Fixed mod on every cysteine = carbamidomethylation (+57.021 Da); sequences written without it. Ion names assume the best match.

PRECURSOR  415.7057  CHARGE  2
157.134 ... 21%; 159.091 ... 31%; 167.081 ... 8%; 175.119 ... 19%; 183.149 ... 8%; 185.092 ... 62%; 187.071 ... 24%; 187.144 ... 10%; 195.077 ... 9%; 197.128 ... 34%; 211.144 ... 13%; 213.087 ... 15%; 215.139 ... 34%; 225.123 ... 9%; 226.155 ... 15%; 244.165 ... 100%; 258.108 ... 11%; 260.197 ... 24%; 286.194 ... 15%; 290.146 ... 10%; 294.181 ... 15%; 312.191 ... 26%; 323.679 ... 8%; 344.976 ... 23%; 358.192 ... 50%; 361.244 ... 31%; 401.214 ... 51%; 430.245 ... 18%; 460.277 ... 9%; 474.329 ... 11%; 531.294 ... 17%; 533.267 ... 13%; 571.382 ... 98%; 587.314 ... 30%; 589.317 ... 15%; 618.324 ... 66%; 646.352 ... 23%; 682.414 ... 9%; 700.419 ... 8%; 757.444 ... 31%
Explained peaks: 244.165 [y2], 430.245 [y3], 531.294 [y4], 618.324 [y5], 358.192 [y6++], 213.087 [b2], 226.155 [y2-H2O], 195.077 [b2-H2O], 185.092 [a2], 159.091 [imm W]
Proposed sequence: DPSTWPK
Probability correct: 0.99
Modified residues: none | Elemental formula: C38H55N9O12 | Precursor error: -0.2 ppm | Bond coverage: 5 of 6 | Protein's organism: Aquifex aeolicus | Residues the ladder does not order: P6-K7

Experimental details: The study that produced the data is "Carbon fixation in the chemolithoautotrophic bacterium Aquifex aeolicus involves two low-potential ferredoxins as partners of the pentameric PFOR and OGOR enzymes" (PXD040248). The sample was taken from Aquifex aeolicus. Sample conditions: strain: VF5; material: cells; medium: SME mineral medium with thiosulfate under H2/CO2; time: late exponential phase; extract: total protein extract (5% SDS), S-Trap digestion. Proteins were proteolysed with trypsin. Peptides were fragmented with HCD and the spectra were recorded on Q Exactive.